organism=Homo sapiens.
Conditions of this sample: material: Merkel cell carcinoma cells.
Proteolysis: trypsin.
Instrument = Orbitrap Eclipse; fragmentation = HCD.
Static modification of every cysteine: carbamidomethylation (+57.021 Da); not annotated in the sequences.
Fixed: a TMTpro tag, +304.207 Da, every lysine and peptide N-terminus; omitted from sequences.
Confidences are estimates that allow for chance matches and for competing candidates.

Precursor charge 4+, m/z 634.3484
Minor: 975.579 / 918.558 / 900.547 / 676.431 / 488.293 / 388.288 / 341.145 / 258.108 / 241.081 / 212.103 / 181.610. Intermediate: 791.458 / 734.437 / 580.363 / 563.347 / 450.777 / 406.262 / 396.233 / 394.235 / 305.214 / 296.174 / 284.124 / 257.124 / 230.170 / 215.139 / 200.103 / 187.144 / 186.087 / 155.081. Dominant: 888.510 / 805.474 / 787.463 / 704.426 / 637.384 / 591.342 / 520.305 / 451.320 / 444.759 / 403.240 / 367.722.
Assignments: 451.320 (y1 +K); 580.363 (y2 +E); 637.384 (y3 +G); 734.437 (y4 +P); 367.722 (y4(2+)); 791.458 (y5 +G); 396.233 (y5(2+)); 888.510 (y6 +P); 444.759 (y6(2+)); 406.262 (b1 +T); 520.305 (b2 +N); 591.342 (b3 +A); 704.426 (b4 +I); 805.474 (b5 +T); 918.558 (b6 +L); 975.579 (b7 +G); 787.463 (b5-18); 900.547 (b6-18); 563.347 (a3); 676.431 (a4); 155.081 (int(PG)); 186.087 (int(NA)); 187.144 (int(IT-28)); 200.103 (int(AQ)); 212.103 (int(GPG)); 215.139 (int(IT)); 257.124 (int(QAG)); 258.108 (int(QE)); 284.124 (int(EPG)); 341.145 (int(GPGE)); 305.214 (cleaved tag)
What it could be:
* TNAITLGSAQAGQEPGPGEK (0.99)
Elemental formula: C96[13C]14H182N26[15N]4O37
Precursor error: +0.5 ppm
Matched intensity: 86%
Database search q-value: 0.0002
Source protein: Ras-related protein Rab-25 (RAB25, P57735)
Protein positions: 187-206
Observed mass: 2533.364 Da
Residues the ladder does not order: S8-E14